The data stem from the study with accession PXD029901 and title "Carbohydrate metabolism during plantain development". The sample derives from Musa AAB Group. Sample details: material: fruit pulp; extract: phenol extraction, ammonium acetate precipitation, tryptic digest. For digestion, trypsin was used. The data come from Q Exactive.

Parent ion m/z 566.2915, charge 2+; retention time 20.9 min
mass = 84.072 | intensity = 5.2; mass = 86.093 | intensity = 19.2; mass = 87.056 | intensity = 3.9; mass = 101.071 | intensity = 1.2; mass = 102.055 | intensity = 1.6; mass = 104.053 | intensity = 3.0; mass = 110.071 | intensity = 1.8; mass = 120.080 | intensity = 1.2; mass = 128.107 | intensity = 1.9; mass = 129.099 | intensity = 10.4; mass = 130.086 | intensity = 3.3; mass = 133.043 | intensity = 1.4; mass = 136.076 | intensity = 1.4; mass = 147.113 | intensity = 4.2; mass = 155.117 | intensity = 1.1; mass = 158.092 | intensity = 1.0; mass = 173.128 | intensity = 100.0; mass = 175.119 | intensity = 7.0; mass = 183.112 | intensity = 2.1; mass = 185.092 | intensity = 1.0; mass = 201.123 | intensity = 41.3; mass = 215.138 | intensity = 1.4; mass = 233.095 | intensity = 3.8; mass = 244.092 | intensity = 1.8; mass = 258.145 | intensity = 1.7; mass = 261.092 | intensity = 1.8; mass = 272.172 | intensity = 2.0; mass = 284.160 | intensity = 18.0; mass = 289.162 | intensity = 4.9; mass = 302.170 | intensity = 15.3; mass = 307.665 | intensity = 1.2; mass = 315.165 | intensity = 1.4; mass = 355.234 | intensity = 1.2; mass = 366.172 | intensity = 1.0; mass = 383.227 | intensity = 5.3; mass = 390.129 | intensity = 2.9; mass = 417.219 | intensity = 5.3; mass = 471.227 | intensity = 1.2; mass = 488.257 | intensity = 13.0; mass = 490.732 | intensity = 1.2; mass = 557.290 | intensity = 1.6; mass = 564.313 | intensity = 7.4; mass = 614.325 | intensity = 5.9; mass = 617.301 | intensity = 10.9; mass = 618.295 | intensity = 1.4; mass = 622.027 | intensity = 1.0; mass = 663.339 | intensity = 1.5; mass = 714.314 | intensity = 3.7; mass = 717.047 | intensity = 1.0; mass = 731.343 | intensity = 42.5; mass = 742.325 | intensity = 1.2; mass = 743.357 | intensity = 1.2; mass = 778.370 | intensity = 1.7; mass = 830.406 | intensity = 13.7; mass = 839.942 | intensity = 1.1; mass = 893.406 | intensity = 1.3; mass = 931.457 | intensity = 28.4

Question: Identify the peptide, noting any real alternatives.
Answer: SITVNEAQNR
Confidence: 99%

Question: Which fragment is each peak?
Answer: 87.056: imm. N, 101.071: imm. Q, 102.055: imm. E, 158.092: y(1)-NH3, 173.128: a(2), 175.119: y(1), 183.112: b(2)-H2O, 201.123: b(2), 215.138: int IT, 244.092: int NE, 284.160: b(3)-H2O, 289.162: y(2), 302.170: b(3), 315.165: int TVN, 366.172: y(6)(2+), 383.227: b(4)-H2O, 417.219: y(3), 471.227: y(4)-NH3, 488.257: y(4), 557.290: prec-H2O(2+), 617.301: y(5), 714.314: y(6)-NH3, 731.343: y(6), 830.406: y(7), 931.457: y(8)

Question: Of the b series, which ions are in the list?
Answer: b2 and b3.

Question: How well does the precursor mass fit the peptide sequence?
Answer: The m/z should be 566.2913 in theory, so the error is +0.4 ppm.

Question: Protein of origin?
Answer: (wild Malaysian banana) hypothetical protein (GSMUA_26090.1, A0A804K0X7, Musa acuminata), residues 78 to 87; number of other genes with the same peptide: 2.

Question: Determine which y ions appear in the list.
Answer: y1, y2, y3, y4, y5, y6, y7 and y8.